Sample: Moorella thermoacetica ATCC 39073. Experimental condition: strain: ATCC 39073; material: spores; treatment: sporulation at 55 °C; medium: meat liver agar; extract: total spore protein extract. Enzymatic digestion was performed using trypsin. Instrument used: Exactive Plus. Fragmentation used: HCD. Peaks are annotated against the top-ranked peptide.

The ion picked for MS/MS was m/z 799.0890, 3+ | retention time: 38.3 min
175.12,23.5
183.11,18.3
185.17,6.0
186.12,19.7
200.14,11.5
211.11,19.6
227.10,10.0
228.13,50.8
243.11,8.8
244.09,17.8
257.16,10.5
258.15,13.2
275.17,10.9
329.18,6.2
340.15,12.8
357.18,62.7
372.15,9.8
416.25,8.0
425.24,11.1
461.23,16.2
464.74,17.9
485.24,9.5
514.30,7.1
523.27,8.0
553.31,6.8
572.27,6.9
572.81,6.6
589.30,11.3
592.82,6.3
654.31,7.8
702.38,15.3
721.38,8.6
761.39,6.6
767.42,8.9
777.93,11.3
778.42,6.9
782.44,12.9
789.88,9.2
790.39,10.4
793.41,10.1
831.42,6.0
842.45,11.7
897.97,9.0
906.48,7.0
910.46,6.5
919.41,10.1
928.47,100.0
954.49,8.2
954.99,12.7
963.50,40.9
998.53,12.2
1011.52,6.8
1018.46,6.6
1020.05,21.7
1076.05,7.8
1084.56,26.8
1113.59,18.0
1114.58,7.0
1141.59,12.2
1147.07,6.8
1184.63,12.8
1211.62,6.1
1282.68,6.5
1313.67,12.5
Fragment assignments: y8 928.47; b3 357.18; b2 228.13; y17(2+) 963.50; y19(2+) 1084.56; y18(2+) 1020.05; int. GK 186.12; b2-NH3 211.11; y10 1113.59; y8(2+) 464.74; int. NE 244.09; y4 461.23; y6 702.38; y2-NH3 258.15; b3-NH3 340.15; y11 1184.63; y17-NH3(2+) 954.99; y12 1313.67; y20(2+) 1141.59; y15(2+) 842.45; a2 200.14; y14(2+) 777.93; y5 589.30; y2 275.17; y2-H2O 257.16; precursor-NH3(3+) 793.41; int. PE 227.10; int. NQE 372.15; int. EINQ 485.24; y16-NH3(2+) 897.97; int. NQ 243.11; y13(2+) 721.38; b8 954.49; y19-NH3(2+) 1076.05; int. PEIQGE 654.31; y16(2+) 906.48; y5-NH3 572.27; y18-NH3(2+) 1011.52; y8-H2O 910.46; b11 1282.68; y11(2+) 592.82; a3 329.18; b10 1211.62; y7 831.42
Call: LNEINQELKEAGKPEIQGEQK
Est. probability: 99%
Error: +2.5 ppm
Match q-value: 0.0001
From protein: Uncharacterized protein (Moth_0873, Q2RK49)
Protein's organism: Moorella thermoacetica